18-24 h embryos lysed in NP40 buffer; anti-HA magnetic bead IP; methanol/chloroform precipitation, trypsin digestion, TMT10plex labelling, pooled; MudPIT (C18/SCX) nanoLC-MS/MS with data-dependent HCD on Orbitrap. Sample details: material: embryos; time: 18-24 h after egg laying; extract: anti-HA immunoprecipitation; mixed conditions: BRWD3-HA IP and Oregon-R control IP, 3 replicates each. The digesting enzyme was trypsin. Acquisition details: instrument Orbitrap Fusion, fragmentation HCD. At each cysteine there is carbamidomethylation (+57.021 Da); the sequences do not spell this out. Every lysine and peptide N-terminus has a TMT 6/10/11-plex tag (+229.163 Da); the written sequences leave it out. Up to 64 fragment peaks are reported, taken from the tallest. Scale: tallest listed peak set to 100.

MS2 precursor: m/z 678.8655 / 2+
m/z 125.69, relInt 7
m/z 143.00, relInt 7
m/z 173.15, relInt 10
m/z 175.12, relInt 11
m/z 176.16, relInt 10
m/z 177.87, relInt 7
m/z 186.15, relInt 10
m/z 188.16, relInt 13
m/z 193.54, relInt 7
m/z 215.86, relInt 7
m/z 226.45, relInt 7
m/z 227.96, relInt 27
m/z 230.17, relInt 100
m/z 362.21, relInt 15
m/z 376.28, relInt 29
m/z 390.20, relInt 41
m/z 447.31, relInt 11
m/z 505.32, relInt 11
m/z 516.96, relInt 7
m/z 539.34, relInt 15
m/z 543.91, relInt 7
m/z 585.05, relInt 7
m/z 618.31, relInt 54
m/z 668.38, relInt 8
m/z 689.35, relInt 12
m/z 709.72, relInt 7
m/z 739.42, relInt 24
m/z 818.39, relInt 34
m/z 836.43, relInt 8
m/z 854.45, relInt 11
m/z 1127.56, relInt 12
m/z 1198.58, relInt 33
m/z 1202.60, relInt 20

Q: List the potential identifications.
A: CLDAEYK
Match probability: 99%

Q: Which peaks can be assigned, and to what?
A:
- 230.17: intact tag
- 362.21: a1
- 376.28: y1
- 390.20: b1
- 539.34: y2
- 618.31: b3
- 668.38: y3
- 689.35: b4
- 739.42: y4
- 818.39: b5
- 836.43: y5-H2O
- 854.45: y5

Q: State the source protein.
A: GH09123p (Dmel\CG3987, Q9VFC9), residues 352 to 358.

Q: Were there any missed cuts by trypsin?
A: Zero.

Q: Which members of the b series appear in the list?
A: b1, b3, b4 and b5.

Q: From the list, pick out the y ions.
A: y1, y2, y3, y4 and y5.